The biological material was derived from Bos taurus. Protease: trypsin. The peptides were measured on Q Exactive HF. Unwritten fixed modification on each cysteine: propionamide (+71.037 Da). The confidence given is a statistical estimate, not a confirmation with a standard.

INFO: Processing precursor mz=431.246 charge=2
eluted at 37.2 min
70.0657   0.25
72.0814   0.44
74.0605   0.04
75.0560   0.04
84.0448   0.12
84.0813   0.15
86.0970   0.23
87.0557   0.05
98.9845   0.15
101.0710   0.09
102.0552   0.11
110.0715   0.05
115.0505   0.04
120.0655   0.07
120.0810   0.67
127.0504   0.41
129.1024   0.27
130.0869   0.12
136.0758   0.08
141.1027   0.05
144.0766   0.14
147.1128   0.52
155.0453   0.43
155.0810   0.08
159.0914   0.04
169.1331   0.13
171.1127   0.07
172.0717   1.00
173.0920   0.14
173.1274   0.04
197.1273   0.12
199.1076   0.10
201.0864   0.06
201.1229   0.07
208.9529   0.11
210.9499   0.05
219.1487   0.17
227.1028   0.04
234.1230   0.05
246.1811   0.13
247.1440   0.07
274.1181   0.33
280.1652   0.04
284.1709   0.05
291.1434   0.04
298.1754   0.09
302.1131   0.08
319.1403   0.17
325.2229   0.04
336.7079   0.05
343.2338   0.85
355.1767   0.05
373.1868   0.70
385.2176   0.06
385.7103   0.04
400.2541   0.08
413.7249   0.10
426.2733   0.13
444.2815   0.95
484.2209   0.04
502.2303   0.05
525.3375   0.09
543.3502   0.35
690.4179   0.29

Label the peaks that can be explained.
y1 147.1128, y2 246.1811, y3 343.2338, y4 444.2815, y5 543.3502, y6 690.4179, b2 172.0717, b3 319.1403, y1-H2O 129.1024, y1-NH3 130.0869, y3-H2O 325.2229, y4-H2O 426.2733, y5-H2O 525.3375, y6-H2O++ 336.7079, b2-NH3 155.0453, b3-NH3 302.1131, b5-NH3 502.2303, a2 144.0766, a3 291.1434, internal PV-CO 169.1331, internal TP-CO 171.1127, internal VT-CO 173.1274, internal PV 197.1273, internal TP 199.1076, internal VT 201.1229, internal FV-CO 219.1487, internal FV 247.1440, internal VTP-H2O 280.1652, internal VTP 298.1754, immonium P 70.0657, immonium V 72.0814, immonium T 74.0605, immonium K-NH3 84.0813, immonium N 87.0557, immonium F 120.0810

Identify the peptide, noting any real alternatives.
GNFVTPVK, 99%

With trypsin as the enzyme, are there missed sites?
There are none.